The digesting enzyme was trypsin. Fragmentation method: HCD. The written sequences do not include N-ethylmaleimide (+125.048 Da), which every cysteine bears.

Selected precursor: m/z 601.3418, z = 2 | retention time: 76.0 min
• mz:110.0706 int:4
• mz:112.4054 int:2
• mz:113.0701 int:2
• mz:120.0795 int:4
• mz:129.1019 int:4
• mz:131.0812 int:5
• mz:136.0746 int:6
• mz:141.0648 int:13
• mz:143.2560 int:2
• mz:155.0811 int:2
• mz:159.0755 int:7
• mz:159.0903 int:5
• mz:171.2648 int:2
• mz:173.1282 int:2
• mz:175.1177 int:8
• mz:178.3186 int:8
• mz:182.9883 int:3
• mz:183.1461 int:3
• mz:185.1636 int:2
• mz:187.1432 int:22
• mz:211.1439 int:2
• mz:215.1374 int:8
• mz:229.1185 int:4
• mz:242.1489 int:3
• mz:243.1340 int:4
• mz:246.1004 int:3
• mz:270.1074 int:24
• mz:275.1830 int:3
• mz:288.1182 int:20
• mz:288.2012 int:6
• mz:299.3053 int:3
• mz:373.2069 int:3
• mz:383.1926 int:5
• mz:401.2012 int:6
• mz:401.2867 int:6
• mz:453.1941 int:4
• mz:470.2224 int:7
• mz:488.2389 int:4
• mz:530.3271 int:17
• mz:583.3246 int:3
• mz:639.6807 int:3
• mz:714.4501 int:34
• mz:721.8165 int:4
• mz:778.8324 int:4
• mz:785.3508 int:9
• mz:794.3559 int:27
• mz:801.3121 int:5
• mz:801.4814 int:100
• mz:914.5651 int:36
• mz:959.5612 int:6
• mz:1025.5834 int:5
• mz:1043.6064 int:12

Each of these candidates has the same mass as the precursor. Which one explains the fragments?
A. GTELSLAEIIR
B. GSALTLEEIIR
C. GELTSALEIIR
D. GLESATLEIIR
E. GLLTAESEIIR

A; GTELSLAEIIR. How many b and y ions match? 12 for A, 4 for B, 8 for C, 4 for D and 4 for E.

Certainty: 0.99
Assignments:
mz,ion
131.0812,a2
141.0648,b2-H2O
159.0755,b2
175.1177,y1
215.1374,int(EL-CO)
243.1340,int(EL)
270.1074,b3-H2O
288.1182,b3
288.2012,y2
373.2069,a4
383.1926,b4-H2O
401.2012,b4
401.2867,y3
470.2224,b5-H2O
488.2389,b5
530.3271,y4
714.4501,y6
801.4814,y7
914.5651,y8
1025.5834,y9-H2O
1043.6064,y9